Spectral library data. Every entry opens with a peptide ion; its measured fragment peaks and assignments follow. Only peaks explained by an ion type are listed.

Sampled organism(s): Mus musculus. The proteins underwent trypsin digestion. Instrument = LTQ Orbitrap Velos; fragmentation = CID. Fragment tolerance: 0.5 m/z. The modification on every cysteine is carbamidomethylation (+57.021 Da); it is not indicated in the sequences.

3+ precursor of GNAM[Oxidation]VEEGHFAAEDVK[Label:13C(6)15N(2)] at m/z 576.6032
• 172.11 <65> (b2+)
• 254.21 <271> (y2+)
• 390.21 <118> (b4+)
• 472.26 <98> (b5-NH3+)
• 491.36 <233> (y9++)
• 519.51 <331> (y14+++)
• 620.54 <384> (y11++)
• 640.47 <182> (y6+)
• 669.96 <1000> (y12++)
• 680.75 <104> (b13++)
• 737.95 <154> (b14++)
• 743.58 <708> (y13++)
• 779.08 <761> (y14++)
Est. probability: 0.99

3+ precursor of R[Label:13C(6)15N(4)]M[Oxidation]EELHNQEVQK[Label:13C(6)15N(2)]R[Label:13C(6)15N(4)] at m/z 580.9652
• 185.24 <211> (y1+)
• 321.43 <77> (y2+)
• 411.74 <332> (b6++)
• 449.48 <173> (y3+)
• 532.94 <256> (b8++)
• 548.32 <1000> (y4+)
• 549.40 <186> (y4+ isotope)
• 597.71 <243> (b9++)
• 647.22 <141> (b10++)
• 677.55 <824> (y5+)
• 678.62 <250> (y5+ isotope)
• 685.47 <376> (b5+)
• 686.55 <99> (b5+ isotope)
• 711.16 <109> (b11++)
• 714.52 <96> (y11++)
• 805.66 <545> (y6+)
• 806.70 <197> (y6+ isotope)
• 822.53 <226> (b6+)
• 823.49 <99> (b6+ isotope)
• 919.70 <509> (y7+)
• 920.75 <162> (y7+ isotope)
Est. probability: 0.99

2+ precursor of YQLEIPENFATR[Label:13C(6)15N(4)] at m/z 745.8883
• 292.18 <60> (b2+)
• 405.34 <61> (b3+)
• 506.31 <20> (a4+)
• 516.28 <28> (b4-H2O+)
• 534.27 <102> (b4+)
• 618.49 <30> (y5+)
• 619.40 <43> (a5+)
• 647.49 <230> (b5+)
• 648.50 <54> (b5+ isotope)
• 844.55 <1000> (y7+)
• 845.53 <323> (y7+ isotope)
• 957.56 <267> (y8+)
• 958.69 <52> (y8+ isotope)
• 1086.57 <98> (y9+)
• 1199.67 <277> (y10+)
• 1200.68 <79> (y10+ isotope)
Est. probability: 0.99

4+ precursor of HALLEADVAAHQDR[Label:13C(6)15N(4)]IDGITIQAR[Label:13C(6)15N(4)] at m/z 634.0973
• 564.58 <220> (b5+)
• 595.54 <990> (y16+++)
• 598.54 <154> (y5+)
• 703.31 <354> (y12++)
• 750.55 <810> (b7+)
• 751.54 <400> (b7+ isotope)
• 768.63 <677> (y7+)
• 772.04 <1000> (y13++)
• 807.64 <222> (y14++)
• 843.30 <267> (y15++)
• 892.86 <244> (y16++)
• 920.72 <123> (b9+)
• 991.57 <146> (b10+)
• 992.73 <95> (b10+ isotope)
• 1050.10 <168> (y19++)
• 1106.67 <113> (y20++)
Est. probability: 0.99